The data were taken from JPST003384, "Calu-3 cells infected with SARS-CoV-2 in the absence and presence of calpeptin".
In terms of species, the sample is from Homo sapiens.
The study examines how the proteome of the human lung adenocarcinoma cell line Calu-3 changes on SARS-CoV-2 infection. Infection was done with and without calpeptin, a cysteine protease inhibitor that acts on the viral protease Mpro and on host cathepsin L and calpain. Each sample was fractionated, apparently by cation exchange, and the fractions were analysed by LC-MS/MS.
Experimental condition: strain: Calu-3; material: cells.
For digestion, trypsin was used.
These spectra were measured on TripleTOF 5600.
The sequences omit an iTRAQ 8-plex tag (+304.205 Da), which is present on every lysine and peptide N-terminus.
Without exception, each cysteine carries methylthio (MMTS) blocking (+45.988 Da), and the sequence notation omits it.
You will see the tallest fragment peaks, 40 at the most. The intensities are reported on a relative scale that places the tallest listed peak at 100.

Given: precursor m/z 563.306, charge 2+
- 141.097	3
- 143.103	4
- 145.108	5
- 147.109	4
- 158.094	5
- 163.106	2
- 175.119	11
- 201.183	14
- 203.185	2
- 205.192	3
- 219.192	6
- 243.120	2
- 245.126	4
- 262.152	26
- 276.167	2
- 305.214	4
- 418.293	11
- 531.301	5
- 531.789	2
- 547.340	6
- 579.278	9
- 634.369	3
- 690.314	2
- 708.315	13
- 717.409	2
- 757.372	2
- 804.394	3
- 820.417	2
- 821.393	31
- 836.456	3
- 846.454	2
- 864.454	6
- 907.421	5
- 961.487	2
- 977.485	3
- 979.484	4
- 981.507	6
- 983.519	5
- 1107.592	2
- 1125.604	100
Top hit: LESTESR (confidence 0.99)
Monoisotopic mass: 1124.5980 Da
Observed mass: 1124.597 Da
Stretches of unproven order: T4-E5
Identified fragments: parent 1125.604, y2 262.152, y6 708.315, y1 175.119, b1 418.293, y5 579.278, b5 864.454, b2 547.340, y1-NH3 158.094, y2-NH3 245.126, intact tag 305.214, b3 634.369, b5-H2O 846.454, y6-H2O 690.314, b4-H2O 717.409